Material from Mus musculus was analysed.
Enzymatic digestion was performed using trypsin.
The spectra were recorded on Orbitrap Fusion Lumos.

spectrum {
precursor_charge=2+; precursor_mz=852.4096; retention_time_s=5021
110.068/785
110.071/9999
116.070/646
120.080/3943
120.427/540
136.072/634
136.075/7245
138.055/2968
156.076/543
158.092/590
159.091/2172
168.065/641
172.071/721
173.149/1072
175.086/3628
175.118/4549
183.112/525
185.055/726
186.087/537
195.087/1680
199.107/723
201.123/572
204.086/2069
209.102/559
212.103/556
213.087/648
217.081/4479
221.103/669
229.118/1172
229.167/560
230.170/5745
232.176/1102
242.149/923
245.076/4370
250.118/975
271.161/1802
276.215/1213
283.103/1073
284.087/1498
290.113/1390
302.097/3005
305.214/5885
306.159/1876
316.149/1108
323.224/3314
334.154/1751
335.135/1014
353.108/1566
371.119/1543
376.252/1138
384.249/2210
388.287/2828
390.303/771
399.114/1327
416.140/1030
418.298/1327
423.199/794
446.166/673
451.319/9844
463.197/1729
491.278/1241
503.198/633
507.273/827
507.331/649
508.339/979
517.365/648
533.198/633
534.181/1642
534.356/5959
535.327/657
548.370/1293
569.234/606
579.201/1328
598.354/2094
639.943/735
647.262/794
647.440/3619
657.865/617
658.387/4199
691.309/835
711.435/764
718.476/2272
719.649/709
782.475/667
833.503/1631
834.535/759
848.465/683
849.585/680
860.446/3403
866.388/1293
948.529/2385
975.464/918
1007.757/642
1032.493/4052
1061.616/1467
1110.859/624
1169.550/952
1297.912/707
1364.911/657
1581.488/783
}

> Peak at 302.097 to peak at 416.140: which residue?
Measured gap 114.043 versus residue mass 114.043: a match to asparagine (N).

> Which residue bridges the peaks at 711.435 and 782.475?
Observed difference: 71.040. Matching residue: alanine (A). Residue mass: 71.037.

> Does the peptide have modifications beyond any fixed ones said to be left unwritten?
Yes, it is modified: oxidation on M11 and a TMTpro tag on K12.

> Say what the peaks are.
[(451.319, "y1"), (598.354, "y2"), (711.435, "y3"), (782.475, "y4"), (245.076, "b2"), (302.097, "b3"), (416.140, "b4"), (579.201, "b5"), (534.356, "y2-CH4SO"), (647.440, "y3-CH4SO"), (718.476, "y4-CH4SO"), (833.503, "y5-CH4SO"), (948.529, "y6-CH4SO"), (1061.616, "y7-CH4SO"), (284.087, "b3-H2O"), (399.114, "b4-NH3"), (217.081, "a2"), (335.135, "GNY internal"), (136.075, "imm Y"), (305.214, "whole tag")]

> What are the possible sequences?
DEGNYLDDALM(+15.99)K(+304.21)
Match confidence: 99%

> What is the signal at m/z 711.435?
The peak at m/z 711.435 is the ion y3, which here means the last 3 residues (LMK), charge 1+.